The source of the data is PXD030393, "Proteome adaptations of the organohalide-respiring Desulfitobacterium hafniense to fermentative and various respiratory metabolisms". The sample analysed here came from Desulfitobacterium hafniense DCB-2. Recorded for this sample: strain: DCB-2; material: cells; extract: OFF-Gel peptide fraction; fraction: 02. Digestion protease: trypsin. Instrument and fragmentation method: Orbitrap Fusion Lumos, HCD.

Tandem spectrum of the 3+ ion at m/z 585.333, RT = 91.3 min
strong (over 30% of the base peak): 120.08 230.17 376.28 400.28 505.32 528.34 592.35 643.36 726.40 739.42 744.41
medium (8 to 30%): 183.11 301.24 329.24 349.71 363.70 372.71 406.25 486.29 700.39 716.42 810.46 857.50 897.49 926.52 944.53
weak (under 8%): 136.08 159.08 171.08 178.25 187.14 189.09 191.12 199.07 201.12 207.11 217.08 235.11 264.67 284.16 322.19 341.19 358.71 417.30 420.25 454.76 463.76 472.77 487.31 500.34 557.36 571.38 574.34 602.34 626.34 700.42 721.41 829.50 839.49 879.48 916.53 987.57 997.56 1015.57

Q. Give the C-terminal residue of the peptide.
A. Lysine, K.

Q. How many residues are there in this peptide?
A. 12 amino acid residues.

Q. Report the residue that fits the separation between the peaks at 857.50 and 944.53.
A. Gap 87.03: serine (S), residue mass 87.03.

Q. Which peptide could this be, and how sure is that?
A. (tmt)-VAQDTLSAFSEK(tmt) [99%]

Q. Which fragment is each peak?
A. 592.35: y3 | 643.36: b4 | 744.41: b5 | 120.08: immonium F | 376.28: y1 | 739.42: y4 | 505.32: y2 | 230.17: cleaved tag | 528.34: b3 | 400.28: b2 | 726.40: b5-H2O | 926.52: b7-H2O | 329.24: b1 | 897.49: y6 | 857.50: b6 | 810.46: y5 | 944.53: b7 | 301.24: a1 | 183.11: internal LS-H2O | 716.42: a5 | 1015.57: b8 | 997.56: b8-H2O | 829.50: a6 | 189.09: internal DT-CO | 574.34: y3-H2O | 487.31: y2-H2O | 199.07: internal DT-H2O | 207.11: internal FS-CO | 721.41: y4-H2O | 500.34: a3 | 626.34: b4-NH3 | 879.48: y6-H2O | 217.08: internal DT | 235.11: internal FS | 839.49: b6-H2O | 916.53: a7 | 159.08: internal SA | 201.12: internal LS | 987.57: a8